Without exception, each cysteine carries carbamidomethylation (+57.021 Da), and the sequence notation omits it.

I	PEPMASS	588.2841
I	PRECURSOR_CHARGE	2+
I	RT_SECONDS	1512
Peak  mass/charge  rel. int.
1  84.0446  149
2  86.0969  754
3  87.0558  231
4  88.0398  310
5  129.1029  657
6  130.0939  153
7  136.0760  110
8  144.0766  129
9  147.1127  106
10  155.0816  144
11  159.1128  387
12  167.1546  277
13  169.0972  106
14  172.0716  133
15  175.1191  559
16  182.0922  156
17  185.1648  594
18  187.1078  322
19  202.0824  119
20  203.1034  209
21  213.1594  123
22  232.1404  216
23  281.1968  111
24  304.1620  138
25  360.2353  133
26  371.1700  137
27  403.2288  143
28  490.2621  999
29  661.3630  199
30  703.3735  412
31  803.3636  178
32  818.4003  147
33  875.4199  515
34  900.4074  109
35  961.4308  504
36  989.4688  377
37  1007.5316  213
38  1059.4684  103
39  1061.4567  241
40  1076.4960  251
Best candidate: VSNGDNVSVER
Match probability: 99%
Other candidates: nothing close
Modified residues: none; Theoretical neutral mass: 1174.5578 Da; Backbone bonds with an ion: 9 of 10; Order not shown by the fragments: N6-V7
Labelled peaks:
84.0446: Imm-E-H2O
87.0558: Imm-N
88.0398: Imm-D
144.0766: internal-NG-CO
159.1128: a2
169.0972: b2-H2O
172.0716: internal-NG
175.1191: y1
187.1078: b2
202.0824: internal-SN
304.1620: y2
403.2288: y3
490.2621: y4
703.3735: y6
818.4003: y7
875.4199: y8
989.4688: y9
1059.4684: y10-NH3
1076.4960: y10

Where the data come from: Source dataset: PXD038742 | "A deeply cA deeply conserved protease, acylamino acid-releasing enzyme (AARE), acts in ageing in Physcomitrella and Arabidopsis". Sample conditions: organism: Physcomitrella patens. Digestion enzyme: trypsin. Instrument used: Q Exactive.